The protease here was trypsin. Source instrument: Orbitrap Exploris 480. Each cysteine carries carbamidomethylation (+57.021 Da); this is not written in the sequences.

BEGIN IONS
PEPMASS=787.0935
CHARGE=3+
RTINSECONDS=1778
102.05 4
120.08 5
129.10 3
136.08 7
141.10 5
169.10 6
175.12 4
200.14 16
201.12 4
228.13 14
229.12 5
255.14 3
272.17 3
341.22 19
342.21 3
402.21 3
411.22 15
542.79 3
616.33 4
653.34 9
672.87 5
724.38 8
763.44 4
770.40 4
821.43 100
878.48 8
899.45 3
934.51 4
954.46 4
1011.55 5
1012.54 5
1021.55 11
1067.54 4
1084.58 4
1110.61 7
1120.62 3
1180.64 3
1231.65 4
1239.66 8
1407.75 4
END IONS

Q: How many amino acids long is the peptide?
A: 21 residues.

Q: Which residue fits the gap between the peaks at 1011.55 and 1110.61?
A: The step is 99.06; valine (V) has residue mass 99.07 and matches it.

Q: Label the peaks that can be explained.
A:
ion	m/z
y1+ +R	175.12
y2+ +P	272.17
y5+ +SFF	653.34
y6+ +A	724.38
y7+ +P	821.43
y7++	411.22
y8+ +I	934.51
y9+ +S	1021.55
y10+ +V	1120.62
b2+ +NL	228.13
b3+ +L	341.22
b9+	1011.55
b10+ +V	1110.61
b11+ +E	1239.66
y2-NH3+	255.14
y3-NH3+	402.21
y11-H2O+	1231.65
y11-H2O++	616.33
b13-H2O+	1407.75
a2+	200.14
internal PA-CO	141.10
internal PA	169.10
internal SI	201.12
internal VE	229.12
E immonium	102.05
F immonium	120.08

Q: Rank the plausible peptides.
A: NLLLGQEKDVEVSIPASFFPR, probability 0.99

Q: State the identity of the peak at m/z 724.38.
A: What appears at m/z 724.38 is y6+, namely the last 6 residues (ASFFPR), charge 1+.

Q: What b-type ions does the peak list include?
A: b2, b3, b9, b10 and b11.